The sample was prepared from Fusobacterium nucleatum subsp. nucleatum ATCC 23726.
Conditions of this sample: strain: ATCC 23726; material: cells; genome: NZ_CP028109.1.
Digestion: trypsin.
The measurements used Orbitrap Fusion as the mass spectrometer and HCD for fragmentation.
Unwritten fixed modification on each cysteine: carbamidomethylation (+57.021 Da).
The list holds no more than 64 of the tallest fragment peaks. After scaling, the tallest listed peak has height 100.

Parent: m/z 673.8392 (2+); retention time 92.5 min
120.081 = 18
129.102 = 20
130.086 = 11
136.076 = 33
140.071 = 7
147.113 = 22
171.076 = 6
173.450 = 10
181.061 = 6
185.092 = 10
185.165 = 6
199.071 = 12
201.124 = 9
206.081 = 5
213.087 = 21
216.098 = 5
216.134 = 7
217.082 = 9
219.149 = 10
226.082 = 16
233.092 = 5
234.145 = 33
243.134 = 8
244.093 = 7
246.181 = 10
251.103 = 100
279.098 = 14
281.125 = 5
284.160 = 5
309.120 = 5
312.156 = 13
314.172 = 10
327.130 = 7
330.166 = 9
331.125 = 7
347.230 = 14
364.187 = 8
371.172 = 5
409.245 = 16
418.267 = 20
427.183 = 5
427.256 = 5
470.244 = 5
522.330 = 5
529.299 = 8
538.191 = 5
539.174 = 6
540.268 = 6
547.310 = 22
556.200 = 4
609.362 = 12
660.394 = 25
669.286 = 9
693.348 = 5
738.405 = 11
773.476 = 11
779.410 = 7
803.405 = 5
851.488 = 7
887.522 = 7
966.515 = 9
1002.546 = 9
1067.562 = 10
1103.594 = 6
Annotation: 147.113 [y1], 234.145 [y2], 347.230 [y3], 418.267 [y4], 547.310 [y5], 660.394 [y6], 773.476 [y7], 887.522 [y8], 1002.546 [y9], 1103.594 [y10], 244.093 [b2], 129.102 [y1-H2O], 130.086 [y1-NH3], 216.134 [y2-H2O], 529.299 [y5-H2O], 226.082 [b2-H2O], 327.130 [b3-H2O], 556.200 [b5-H2O], 669.286 [b6-H2O], 216.098 [a2], 314.172 [int(IEA)], 331.125 [int(NTD)], 427.256 [int(LIEA)]
Best match: ENTDNLIEALSK
Match probability: 90%
Formula: C56H95N15O23 | Calculated mass: 1345.6725 Da | Intensity explained: 38% | Bonds covered: 10 of 11 | Taxon: Fusobacterium nucleatum | Observed mass: 1345.664 Da
Likely interfering peptide: DYTDLESLYVK/2 at m/z 673.33, with 246.181 [y2], 279.098 [b2], 409.245 [y3], 522.330 [y4], 609.362 [y5], 738.405 [y6], 851.488 [y7], 966.515 [y8], 1067.562 [y9]